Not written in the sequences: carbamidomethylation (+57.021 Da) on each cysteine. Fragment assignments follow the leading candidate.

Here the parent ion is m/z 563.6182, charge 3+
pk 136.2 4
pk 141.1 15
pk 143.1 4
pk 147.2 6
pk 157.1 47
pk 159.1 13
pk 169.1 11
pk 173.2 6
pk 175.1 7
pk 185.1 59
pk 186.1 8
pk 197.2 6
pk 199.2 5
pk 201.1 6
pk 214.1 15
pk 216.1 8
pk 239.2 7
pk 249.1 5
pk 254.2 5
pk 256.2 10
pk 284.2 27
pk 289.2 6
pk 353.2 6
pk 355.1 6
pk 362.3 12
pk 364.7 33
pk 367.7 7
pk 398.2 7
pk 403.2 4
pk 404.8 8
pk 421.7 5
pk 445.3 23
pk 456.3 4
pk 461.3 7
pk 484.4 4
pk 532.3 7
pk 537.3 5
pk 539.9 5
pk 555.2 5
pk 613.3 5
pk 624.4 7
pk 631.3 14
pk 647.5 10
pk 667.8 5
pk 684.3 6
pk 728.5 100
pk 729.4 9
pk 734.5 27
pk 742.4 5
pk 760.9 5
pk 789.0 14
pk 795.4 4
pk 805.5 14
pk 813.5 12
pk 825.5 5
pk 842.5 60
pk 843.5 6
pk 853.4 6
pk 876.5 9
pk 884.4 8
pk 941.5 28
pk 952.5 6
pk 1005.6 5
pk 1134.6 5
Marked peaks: 147.2: y(1), 362.3: y(3), 461.3: y(4), 532.3: y(5), 647.5: y(6), 734.5: y(7), 367.7: y(7)²⁺, 805.5: y(8), 403.2: y(8)²⁺, 876.5: y(9), 1005.6: y(10), 1134.6: y(11), 667.8: y(13)²⁺, 760.9: y(14)²⁺, 169.1: b(2), 355.1: b(3), 456.3: b(4), 555.2: b(5), 684.3: b(6), 813.5: b(7), 884.4: b(8), 537.3: b(5)-H2O, 795.4: b(7)-H2O, 141.1: a(2), 159.1: Imm-W
Match: APWTVEEAASDAVSKK
Est. probability: 99%
PTMs: none
Mass error: -5.3 ppm
Bond coverage: 13 of 15

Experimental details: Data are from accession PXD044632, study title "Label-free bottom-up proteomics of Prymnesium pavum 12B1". Species sampled: Prymnesium parvum. Conditions of this sample: strain: 12B1; material: lyophilized cell pellet; extract: tryptic peptides (urea/SDS lysate). Proteolysis: trypsin. Mass spectrometer: Orbitrap Fusion. Fragmentation method: HCD. Fragments were measured at unit resolution, so match them within 0.5 m/z.